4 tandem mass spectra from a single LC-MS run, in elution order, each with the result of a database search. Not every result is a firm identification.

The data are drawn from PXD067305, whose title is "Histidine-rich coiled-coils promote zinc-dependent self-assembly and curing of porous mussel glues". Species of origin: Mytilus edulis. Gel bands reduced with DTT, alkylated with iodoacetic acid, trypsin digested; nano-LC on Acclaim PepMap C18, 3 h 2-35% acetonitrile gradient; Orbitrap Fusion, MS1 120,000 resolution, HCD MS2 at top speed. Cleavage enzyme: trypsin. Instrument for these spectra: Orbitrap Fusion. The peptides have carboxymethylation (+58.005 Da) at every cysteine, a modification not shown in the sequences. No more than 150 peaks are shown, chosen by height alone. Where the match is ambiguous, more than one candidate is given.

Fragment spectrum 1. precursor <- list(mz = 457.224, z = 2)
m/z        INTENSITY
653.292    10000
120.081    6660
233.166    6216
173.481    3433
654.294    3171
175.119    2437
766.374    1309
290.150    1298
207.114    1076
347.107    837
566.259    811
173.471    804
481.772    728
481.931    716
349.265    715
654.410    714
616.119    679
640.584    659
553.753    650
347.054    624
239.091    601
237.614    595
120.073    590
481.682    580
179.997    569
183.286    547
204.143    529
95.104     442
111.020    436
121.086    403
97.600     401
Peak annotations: immonium F = 120.081 | y1 = 175.119 | a2 = 233.166 | y2 = 290.150 | y4 = 566.259 | y5 = 653.292 | y5 isotope = 654.294 | y6 = 766.374
Assignment: FISFEDR (90%)
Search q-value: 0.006 | Protein: Four and a half LIM domains protein 5,Four and a half LIM domains protein 1,Four and a half LIM domains protein 2,Four and a half LIM domains protein 3,Protein espinas (MEDL_12719, A0A8S3QQN0) | Stretches of unproven order: F4-E5

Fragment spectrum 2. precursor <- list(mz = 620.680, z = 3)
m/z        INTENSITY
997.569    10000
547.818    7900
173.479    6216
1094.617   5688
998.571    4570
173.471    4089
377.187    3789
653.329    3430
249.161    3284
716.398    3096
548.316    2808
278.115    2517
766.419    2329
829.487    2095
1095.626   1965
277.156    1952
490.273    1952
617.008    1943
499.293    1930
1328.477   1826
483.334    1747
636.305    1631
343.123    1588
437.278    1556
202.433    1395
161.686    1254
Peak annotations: a2 = 249.161 | b2 = 277.156 | YN internal = 278.115 | VYN internal = 377.187 | y9-H2O 2+ = 490.273 | y9 2+ = 499.293 | y10 2+ = 547.818 | y10 2+ isotope = 548.316 | b5-NH3 = 636.305 | b5 = 653.329 | y6 = 716.398 | b6 = 766.419 | y7 = 829.487 | y9 = 997.569 | y9 isotope = 998.571 | y10 = 1094.617 | y10 isotope = 1095.626
Assignment: IYVYNLPPALNENIVK (90%)
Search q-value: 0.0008 | Protein: MUR3 (MEDL_36283, A0A8S3SX75) | Stretches of unproven order: I1-Y2, V3-N5, P8-A9, N11-K16

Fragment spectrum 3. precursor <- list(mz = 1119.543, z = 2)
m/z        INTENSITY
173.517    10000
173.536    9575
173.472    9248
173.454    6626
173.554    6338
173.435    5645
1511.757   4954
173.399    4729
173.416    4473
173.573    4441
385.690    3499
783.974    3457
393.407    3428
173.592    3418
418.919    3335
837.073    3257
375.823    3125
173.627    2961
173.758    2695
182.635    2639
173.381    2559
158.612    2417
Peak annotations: -
Assignment: unidentified

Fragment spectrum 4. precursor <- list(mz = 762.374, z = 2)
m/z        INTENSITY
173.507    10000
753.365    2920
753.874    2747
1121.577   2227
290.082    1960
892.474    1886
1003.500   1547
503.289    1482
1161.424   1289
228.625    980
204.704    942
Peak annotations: b2 = 290.082 | y4 = 503.289 | precursor-H2O 2+ = 753.365 | y7 = 892.474 | y8-NH3 = 1003.500 | y9 = 1121.577
Assignment: QCLTQELFDQLK (90%)
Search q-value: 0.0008 | Protein: E2.7.3.3 (MEDL_17600, A0A8S3R8F7) | Stretches of unproven order: Q1-C2, T4-Q5, E6-F8, D9-K12